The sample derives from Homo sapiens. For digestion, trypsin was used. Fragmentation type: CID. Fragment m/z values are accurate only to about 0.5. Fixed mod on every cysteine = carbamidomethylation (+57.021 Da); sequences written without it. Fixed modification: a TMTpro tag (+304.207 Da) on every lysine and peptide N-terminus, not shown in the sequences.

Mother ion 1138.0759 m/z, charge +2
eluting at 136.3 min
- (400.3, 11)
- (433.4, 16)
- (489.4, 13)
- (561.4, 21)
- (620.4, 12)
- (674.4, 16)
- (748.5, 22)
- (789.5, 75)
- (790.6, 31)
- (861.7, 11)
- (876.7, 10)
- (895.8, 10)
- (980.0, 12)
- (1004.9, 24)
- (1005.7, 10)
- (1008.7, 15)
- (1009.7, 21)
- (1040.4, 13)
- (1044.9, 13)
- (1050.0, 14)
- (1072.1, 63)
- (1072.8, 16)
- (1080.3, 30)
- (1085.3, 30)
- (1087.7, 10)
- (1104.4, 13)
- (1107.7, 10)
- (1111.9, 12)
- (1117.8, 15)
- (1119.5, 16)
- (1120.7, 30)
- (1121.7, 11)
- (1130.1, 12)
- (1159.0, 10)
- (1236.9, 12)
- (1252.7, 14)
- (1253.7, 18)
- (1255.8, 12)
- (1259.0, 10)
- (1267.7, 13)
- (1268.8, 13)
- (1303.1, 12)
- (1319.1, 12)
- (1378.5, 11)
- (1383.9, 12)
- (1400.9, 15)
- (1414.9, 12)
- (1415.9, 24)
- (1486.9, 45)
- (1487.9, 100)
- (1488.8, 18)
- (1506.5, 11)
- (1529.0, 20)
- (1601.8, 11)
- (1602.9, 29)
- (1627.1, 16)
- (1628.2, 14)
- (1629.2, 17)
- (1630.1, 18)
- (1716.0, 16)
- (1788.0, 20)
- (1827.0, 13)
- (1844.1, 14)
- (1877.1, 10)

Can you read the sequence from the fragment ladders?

A precursor at m/z 1138.0759 with charge 2+ means a neutral mass of 2274.137 Da.

Start at 19.018 (water plus a proton) and follow the y series from the C-terminus:
y 489.4: +470.4 = a gap, not read here
y 620.4: +131.0 = M
y 748.5: +128.1 = Q
y 1008.7: +260.2 = tentatively E + M, or F + L/I, or L/I + M(+15.99), or P + Y, order unknown
y 1252.7: +244.0 = tentatively D + E, or F + P, or L/I + M, or M(+15.99) + P, order unknown
y 1486.9: +234.2 = tentatively A + Y, or F + S, or H + P, or M(+15.99) + S, order unknown
y 1601.8: +114.9 = D
Going from the last y ion to the whole peptide (MH+): 673.3 = a gap, not read here

b ions in order from the N-terminus, measured from a proton (1.007):
b1 433.4: +432.4 = Q with the terminal +304.21
b2 561.4: +128.0 = Q
b3 674.4: +113.0 = L/I
b4 789.5: +115.1 = D
b5 876.7: +87.2 = S
b 1267.7: +391.0 = a gap, not read here
b 1414.9: +147.2 = F

The complement of y 1252.7 lies 146.8 from b 876.7: F
The complement of y 748.5 lies 112.8 from b 1414.9: L/I

Combined: QQLDSF[244.0]FLQM[470.4]. These steps give only the mass of each gap. Read L as L or I.

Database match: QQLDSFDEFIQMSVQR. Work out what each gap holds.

244.0 Da is DE, whose residues add up to 244.070.
470.4 Da is SVQR, whose residues add up to 470.260.
The whole peptide comes to 2274.128 Da, against 2274.137 measured.

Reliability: secure
Peak labels:
433.4: b1
489.4: y4
561.4: b2
620.4: y5
674.4: b3
748.5: y6
789.5: b4
790.6: b4 isotope
876.7: b5
1008.7: y8
1120.7: b7-H2O
1252.7: y10
1267.7: b8
1268.8: b8 isotope
1414.9: b9
1486.9: y12
1601.8: y13